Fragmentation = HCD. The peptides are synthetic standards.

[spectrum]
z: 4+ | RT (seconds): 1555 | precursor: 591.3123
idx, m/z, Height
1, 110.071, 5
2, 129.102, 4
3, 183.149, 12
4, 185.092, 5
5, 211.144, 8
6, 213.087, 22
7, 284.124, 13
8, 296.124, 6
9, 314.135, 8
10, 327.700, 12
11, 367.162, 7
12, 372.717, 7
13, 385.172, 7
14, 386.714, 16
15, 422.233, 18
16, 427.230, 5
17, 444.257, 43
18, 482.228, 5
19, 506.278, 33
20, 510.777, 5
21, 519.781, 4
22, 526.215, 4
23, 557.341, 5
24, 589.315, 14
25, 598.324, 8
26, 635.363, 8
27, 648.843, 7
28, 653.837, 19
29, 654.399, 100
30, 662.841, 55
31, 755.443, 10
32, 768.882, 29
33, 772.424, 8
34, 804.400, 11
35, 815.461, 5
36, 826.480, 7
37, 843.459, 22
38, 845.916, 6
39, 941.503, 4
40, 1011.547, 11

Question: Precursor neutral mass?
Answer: M = (m/z − 1.00728) × 4 = 2361.220 Da.

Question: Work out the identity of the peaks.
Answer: y4 = 444.257; y5 = 557.341; y6 = 654.399; y6²⁺ = 327.700; y7 = 755.443; y8 = 826.480; y9 = 941.503; y10²⁺ = 519.781; b6 = 635.363; b7 = 772.424; b7²⁺ = 386.714; b8 = 843.459; b8²⁺ = 422.233; b10 = 1011.547; b10²⁺ = 506.278; b12²⁺ = 598.324; b13²⁺ = 662.841; b15²⁺ = 768.882; b16²⁺ = 804.400; y4-NH3 = 427.230; y10-H2O²⁺ = 510.777; b12-H2O²⁺ = 589.315; b13-H2O²⁺ = 653.837; b17-H2O²⁺ = 845.916; a8 = 815.461; internal PL-CO = 183.149; internal PS = 185.092; internal PL = 211.144; internal PD = 213.087; internal PDA = 284.124; internal PSE-H2O = 296.124; internal PSE = 314.135; internal APSE = 385.172; internal PAPSE = 482.228; internal PSEPD = 526.215; imm H = 110.071

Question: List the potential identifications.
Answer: RPVPNAHAPAPSEPDATPLPTAR 99%

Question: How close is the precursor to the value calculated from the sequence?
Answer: Using the theoretical m/z of 591.3120, one obtains an error of +0.5 ppm.

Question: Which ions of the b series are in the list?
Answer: b6, b7, b8, b10, b12, b13, b15 and b16.